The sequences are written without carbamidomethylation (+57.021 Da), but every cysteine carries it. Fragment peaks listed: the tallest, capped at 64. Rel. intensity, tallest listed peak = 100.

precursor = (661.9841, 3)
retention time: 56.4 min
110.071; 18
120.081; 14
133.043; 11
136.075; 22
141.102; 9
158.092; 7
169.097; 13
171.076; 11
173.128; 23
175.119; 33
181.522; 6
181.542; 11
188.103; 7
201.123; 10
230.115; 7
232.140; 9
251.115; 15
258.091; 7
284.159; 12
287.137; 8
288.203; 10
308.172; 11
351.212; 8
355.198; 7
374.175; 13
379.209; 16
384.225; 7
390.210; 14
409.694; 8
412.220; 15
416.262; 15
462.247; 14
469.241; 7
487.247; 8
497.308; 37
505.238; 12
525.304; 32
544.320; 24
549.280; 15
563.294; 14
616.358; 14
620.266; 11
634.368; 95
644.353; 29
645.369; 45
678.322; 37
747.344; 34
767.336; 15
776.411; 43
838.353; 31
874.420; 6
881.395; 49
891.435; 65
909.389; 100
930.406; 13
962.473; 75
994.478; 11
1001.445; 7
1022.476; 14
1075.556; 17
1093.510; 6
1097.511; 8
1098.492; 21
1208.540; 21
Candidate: RGTFTDCALAN(+0.98)MTQQIR [99%]
Mods: deamidation on N11 | Elemental formula: C81H134N26O28S2 | Calculated mass: 1982.9302 Da | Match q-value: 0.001 | Protein: Collagen alpha-2(VI) chain (Col6a2, Q02788) | Residues: 145-161 | Species: Mus musculus | Measured neutral mass: 1982.930 Da | Order not shown by the fragments: R1-T3
Matched peaks: F immonium 120.081; C(cam) immonium 133.043; b3++ 158.092; y1 175.119; internal-TQ 230.115; y2 288.203; y3 416.262; b4 462.247; y4 544.320; b5 563.294; y5 645.369; b6 678.322; y6 776.411; b7 838.353; a8 881.395; y7 891.435; b8 909.389; y8 962.473; a9 994.478; b9 1022.476; y9 1075.556; b10 1093.510; b11 1208.540

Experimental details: The sample material stems from Mus musculus. Conditions of this sample: material: liver extracellular matrix scaffold; genotype: wild type (Mfap2+/+ littermate); treatment: carbon tetrachloride (CCl4) injection; time: 8 weeks of CCl4; extract: decellularized insoluble matrix, in-solution digest. Peptides were generated by digestion with trypsin. Run on LTQ Orbitrap Elite, fragmented with HCD.